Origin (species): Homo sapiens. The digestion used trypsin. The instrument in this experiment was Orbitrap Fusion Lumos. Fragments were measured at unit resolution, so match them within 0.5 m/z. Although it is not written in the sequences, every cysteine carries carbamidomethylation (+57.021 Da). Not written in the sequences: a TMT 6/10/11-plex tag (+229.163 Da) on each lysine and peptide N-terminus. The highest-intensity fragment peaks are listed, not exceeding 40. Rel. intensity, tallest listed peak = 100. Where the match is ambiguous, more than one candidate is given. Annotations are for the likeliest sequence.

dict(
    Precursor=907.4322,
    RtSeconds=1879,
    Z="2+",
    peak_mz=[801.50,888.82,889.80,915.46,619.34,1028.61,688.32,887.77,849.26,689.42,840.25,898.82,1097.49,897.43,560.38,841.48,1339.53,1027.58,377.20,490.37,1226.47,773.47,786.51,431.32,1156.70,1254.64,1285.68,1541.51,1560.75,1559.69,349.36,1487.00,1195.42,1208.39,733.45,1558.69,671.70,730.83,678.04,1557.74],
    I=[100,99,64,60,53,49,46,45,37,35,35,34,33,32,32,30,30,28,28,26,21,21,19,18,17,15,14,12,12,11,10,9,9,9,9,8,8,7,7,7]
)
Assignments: {"y(3)": 431.32, "y(4)": 560.38, "y(5)": 689.42, "y(7)": 915.46, "y(8)": 1028.61, "y(9)": 1195.42, "b(1)": 377.20, "b(2)": 490.37, "b(3)": 619.34, "b(4)": 786.51, "b(8)": 1254.64, "y(9)-98": 1097.49, "b(4)-98": 688.32, "b(5)-98": 801.50, "b(7)-98": 1027.58, "b(8)-98": 1156.70, "b(9)-98": 1285.68, "a(1)": 349.36, "precursor-18^2": 898.82}
Sequences that fit:
- FLES(+79.97)LPEEEQQR (99%)
Modified residues: phosphorylation on S4
Mass error: +0.0 ppm
Explained intensity: 55%
Cleavages seen: 8 of 11
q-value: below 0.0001
Taxon: Homo sapiens